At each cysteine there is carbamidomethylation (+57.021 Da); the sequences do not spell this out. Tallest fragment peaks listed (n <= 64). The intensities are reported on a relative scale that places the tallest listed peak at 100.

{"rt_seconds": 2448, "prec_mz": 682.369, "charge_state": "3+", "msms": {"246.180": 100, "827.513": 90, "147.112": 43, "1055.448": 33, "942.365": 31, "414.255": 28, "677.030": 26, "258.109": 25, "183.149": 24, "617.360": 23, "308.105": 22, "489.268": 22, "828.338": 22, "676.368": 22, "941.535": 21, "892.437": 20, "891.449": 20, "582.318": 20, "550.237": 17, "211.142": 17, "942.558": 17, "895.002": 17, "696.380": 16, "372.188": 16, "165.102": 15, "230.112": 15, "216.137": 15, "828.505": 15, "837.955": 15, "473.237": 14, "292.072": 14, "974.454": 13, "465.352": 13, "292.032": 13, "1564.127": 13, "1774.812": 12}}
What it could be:
  QEISKEEFLNPIKQDVK (99%)
Formula: C91H149N23O30; Calculated mass: 2044.0841 Da; Matched intensity: 57%; Cleavages seen: 8 of 16; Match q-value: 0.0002; Observed mass: 2044.085 Da; Order not shown by the fragments: Q1-E2, S4-L9, P11-I12, Q14-D15
Fragment matches: 246.18 y2; 827.51 y7; 147.11 y1; 414.26 y7(2+); 258.11 b2; 183.15 PI-CO internal; 617.36 y5; 489.27 y4; 676.37 precursor-H2O(3+); 941.54 y8; 891.45 b15-H2O(2+); 211.14 PI internal; 372.19 KQD internal; 230.11 a2; 837.96 y14(2+); 974.45 b8-NH3

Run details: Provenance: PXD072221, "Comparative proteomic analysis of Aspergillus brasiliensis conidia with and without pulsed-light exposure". Sample species: Aspergillus brasiliensis CBS 101740. Experimental condition: strain: CBS 101740; material: conidia; treatment: pulsed light; dose: 1.24 J/cm2. The digesting enzyme was trypsin. Mass spectrometer used: Q Exactive HF.